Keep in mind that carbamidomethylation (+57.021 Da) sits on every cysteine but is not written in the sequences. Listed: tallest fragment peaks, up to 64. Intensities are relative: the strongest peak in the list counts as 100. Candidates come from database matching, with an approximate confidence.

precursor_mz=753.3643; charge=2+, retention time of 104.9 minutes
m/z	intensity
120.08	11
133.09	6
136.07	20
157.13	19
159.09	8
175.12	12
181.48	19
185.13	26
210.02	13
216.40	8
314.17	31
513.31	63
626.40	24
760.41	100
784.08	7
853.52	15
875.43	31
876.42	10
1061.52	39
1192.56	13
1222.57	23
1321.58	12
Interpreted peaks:
175.12 → y1 +R
760.41 → y7
875.43 → y8 +D
1061.52 → y9 +W
1192.56 → y10 +M
1321.58 → y11 +E
185.13 → b2 +AI
314.17 → b3 +E
157.13 → a2
120.08 → F immonium
159.09 → W immonium
Proposed peptides:
1. AIEMWDPAAQAFR: 99%
Molecular formula: C68H100N18O19S
Precursor mass error: +0.5 ppm
Matched intensity: 59%
Bond coverage: 6 of 12
Protein's organism: Homo sapiens
Measured neutral mass: 1504.714 Da
Residues the ladder does not order: A1-I2, P7-F12

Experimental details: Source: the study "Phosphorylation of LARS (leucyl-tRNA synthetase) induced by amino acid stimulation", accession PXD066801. This sample is of Homo sapiens origin. The study asks which post-translational modifications leucyl-tRNA synthetase (LARS) acquires when cells are stimulated with amino acids, linked to its lysosomal, mTORC1-activating role. FLAG-tagged LARS expressed in HEK293T cells was affinity-purified after 24 h amino acid starvation or after 1 h amino acid restimulation, and the LARS gel band was analysed for phosphorylation. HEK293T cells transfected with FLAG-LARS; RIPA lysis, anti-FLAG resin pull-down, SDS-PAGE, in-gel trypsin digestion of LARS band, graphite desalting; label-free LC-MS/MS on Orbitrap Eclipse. Sample details: strain: HEK293T; material: cells; genotype: overexpression of FLAG-tagged LARS; extract: anti-FLAG affinity purification, in-gel digest of LARS band. Protein digestion was performed with trypsin. MS instrument: Orbitrap Eclipse.